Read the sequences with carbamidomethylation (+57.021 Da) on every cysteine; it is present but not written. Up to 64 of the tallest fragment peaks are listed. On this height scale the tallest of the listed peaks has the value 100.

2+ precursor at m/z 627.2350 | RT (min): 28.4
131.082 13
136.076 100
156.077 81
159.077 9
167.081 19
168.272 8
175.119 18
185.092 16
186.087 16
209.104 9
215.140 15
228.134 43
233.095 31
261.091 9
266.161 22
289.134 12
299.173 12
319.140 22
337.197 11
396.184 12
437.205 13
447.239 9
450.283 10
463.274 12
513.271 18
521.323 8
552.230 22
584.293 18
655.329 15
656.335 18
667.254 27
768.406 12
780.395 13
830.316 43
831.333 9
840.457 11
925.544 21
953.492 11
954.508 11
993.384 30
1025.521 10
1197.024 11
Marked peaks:
y1 175.12
y3 437.21
y4 552.23
y5 667.25
y6 830.32
y7 993.38
b2 261.09
y2-NH3 289.13
a2 233.10
imm(Y) 136.08
Proposed sequence: EMYYDDMMR (confidence 99%)
Modifications: none; Formula: C52H76N12O18S3; Monoisotopic mass: 1252.4563 Da; Error: -0.7 ppm; Bonds covered: 6 of 8; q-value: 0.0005

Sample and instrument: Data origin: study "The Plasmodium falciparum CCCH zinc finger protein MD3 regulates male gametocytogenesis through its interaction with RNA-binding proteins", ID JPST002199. Sample details: organism: Plasmodium falciparum. The sample was digested using trypsin. The peptide ions were fragmented by HCD.